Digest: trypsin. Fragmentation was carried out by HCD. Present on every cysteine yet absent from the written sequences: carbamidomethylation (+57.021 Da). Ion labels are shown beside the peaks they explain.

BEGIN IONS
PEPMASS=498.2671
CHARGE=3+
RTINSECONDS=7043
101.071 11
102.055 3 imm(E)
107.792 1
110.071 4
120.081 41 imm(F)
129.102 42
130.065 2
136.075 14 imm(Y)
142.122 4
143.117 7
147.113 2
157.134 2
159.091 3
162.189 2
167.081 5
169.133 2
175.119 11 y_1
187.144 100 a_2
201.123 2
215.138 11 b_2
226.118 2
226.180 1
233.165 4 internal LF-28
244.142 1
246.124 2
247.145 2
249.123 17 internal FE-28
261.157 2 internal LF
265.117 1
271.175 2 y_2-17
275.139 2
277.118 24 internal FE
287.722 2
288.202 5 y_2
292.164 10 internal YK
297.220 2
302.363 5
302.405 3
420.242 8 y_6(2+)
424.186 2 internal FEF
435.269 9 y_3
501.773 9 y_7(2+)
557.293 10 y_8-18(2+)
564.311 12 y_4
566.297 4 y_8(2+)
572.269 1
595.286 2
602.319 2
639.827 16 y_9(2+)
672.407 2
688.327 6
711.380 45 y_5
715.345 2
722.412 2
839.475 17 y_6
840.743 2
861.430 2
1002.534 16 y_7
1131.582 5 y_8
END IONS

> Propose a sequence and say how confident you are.
TLFEYKFEFLR - confident, 99%

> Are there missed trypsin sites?
1 skipped, after K6.

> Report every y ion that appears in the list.
y1, y2, y3, y4, y5, y6, y7, y8 and y9.

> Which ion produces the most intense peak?
The peak at m/z 187.144 is a_2: the first 2 residues (TL), charge 1+, minus CO.

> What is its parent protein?
Dedicator of cytokinesis protein 9 (Dock9, Q8BIK4, Mus musculus), residues 1069 to 1079 (not unique: other genes encoding it, 1).